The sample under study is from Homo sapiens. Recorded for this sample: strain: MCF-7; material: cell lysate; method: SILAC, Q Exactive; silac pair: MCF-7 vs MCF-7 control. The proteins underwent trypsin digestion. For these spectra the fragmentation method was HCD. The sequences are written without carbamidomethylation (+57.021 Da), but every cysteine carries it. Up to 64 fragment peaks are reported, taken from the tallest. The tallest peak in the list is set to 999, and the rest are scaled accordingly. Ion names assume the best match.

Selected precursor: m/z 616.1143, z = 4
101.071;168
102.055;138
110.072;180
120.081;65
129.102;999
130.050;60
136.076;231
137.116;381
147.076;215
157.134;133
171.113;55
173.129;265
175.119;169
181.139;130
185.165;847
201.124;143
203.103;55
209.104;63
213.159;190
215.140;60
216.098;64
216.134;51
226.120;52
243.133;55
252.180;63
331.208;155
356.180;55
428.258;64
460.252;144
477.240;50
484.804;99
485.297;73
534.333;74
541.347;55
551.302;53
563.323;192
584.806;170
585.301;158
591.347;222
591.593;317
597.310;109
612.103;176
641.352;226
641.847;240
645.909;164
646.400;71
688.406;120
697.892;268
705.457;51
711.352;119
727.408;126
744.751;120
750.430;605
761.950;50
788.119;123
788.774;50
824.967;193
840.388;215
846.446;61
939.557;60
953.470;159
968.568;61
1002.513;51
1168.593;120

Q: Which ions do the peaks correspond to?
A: y1 (175.119) | y3 (331.208) | y4 (460.252) | y5 (597.310) | y6 (711.352) | y6²⁺ (356.180) | y7 (840.388) | y8 (953.470) | y8²⁺ (477.240) | y10 (1168.593) | y10²⁺ (584.806) | y11²⁺ (641.352) | y12²⁺ (697.892) | y13²⁺ (761.950) | y18³⁺ (688.406) | y20³⁺ (750.430) | y21³⁺ (788.119) | y21⁴⁺ (591.347) | b2 (213.159) | b9 (939.557) | b10²⁺ (534.333) | b15³⁺ (541.347) | a2 (185.165) | LG internal (171.113) | IS-CO internal (173.129) | IS internal (201.124) | IE-CO internal (215.140) | SK internal (216.134) | IE internal (243.133) | KGKN internal (428.258) | E immonium (102.055) | H immonium (110.072) | y21⁴⁺ isotope (591.593) | y11²⁺ isotope (641.847)

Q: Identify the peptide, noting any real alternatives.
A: VLGEKGKNIKIISKIENHEGVR
P(correct): 0.99